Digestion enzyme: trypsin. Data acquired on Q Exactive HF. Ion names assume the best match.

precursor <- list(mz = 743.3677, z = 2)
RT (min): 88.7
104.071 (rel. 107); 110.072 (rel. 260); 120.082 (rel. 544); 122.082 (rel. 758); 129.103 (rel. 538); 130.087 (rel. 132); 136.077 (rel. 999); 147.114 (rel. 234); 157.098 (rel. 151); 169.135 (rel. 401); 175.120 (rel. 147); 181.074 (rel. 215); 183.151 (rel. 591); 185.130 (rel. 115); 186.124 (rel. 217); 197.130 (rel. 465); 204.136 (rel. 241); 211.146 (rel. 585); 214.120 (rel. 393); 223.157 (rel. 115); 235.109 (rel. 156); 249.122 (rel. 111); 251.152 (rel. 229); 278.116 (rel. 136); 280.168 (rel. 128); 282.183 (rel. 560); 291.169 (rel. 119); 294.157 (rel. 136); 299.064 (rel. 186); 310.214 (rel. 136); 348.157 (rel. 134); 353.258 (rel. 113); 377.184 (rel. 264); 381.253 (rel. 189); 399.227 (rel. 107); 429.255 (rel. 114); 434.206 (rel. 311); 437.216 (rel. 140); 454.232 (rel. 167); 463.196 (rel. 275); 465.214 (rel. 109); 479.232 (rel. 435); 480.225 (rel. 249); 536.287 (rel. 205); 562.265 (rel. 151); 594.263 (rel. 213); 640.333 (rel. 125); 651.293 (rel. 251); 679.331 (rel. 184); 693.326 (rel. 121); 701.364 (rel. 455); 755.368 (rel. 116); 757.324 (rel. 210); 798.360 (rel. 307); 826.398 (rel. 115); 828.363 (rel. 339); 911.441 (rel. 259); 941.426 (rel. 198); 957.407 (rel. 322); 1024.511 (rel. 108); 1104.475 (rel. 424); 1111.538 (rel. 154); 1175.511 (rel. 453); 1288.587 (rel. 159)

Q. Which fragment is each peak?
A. 175.12 -> y1 +R, 594.26 -> y5, 651.29 -> y6 +G, 798.36 -> y7 +F, 911.44 -> y8 +L, 1024.51 -> y9 +L, 1111.54 -> y10 +S, 278.12 -> b2 +YN, 120.08 -> imm. F, 136.08 -> imm. Y

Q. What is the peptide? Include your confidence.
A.
* YNPSLLFGGC[+57.0215]TTR - very high

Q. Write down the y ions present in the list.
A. y1, y5, y6, y7, y8, y9 and y10.

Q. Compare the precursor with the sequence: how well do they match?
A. The calculated m/z comes out at 743.3614, for an error of +8.5 ppm.

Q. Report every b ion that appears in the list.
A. b2.